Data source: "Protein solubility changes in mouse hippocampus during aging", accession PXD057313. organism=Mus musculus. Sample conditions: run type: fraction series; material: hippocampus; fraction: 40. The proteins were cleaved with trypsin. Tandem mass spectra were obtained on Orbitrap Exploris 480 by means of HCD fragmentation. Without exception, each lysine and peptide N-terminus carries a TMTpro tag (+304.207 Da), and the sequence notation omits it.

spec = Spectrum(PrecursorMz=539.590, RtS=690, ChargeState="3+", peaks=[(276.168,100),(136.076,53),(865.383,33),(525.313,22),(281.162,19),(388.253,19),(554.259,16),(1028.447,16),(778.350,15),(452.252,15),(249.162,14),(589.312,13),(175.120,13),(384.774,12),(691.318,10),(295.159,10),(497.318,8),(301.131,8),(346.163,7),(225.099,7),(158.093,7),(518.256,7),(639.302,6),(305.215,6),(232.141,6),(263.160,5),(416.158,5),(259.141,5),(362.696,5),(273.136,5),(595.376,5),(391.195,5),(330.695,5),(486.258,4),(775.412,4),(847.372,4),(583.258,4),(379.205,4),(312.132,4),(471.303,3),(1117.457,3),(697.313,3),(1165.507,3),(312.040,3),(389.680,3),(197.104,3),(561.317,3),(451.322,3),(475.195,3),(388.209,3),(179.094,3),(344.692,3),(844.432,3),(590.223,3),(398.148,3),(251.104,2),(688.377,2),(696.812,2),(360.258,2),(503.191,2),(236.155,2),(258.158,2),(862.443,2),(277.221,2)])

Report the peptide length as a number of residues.
10 residues in total.

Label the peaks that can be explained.
* 175.120 = y1 +R
* 276.168 = y2 +T
* 391.195 = y3 +D
* 554.259 = y4 +Y
* 691.318 = y5 +H
* 346.163 = y5++
* 778.350 = y6 +S
* 389.680 = y6++
* 865.383 = y7 +S
* 1028.447 = y8 +Y
* 1165.507 = y9 +H
* 583.258 = y9++
* 452.252 = b1 +M(+15.99)
* 589.312 = b2 +H
* 295.159 = b2++
* 158.093 = y1-NH3
* 258.158 = y2-H2O
* 259.141 = y2-NH3
* 847.372 = y7-H2O
* 525.313 = b2-CH4SO
* 688.377 = b3-CH4SO
* 775.412 = b4-CH4SO
* 862.443 = b5-CH4SO
* 561.317 = a2
* 518.256 = parent-CH4SO+++
* 197.104 = int. SH-CO
* 225.099 = int. SH
* 251.104 = int. YS
* 273.136 = int. HY-CO
* 301.131 = int. HY
* 312.132 = int. SSH
* 416.158 = int. HYD
* 475.195 = int. HYSS
* 503.191 = int. SHYD
* 136.076 = imm Y
* 305.215 = tag ion

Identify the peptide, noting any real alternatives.
M(+15.99)HYSSHYDTR (0.99)

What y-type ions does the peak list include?
y1, y2, y3, y4, y5, y6, y7, y8 and y9.

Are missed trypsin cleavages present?
No.

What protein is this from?
Disks large-associated protein 2 (Dlgap2, Q8BJ42), residues 167 to 176.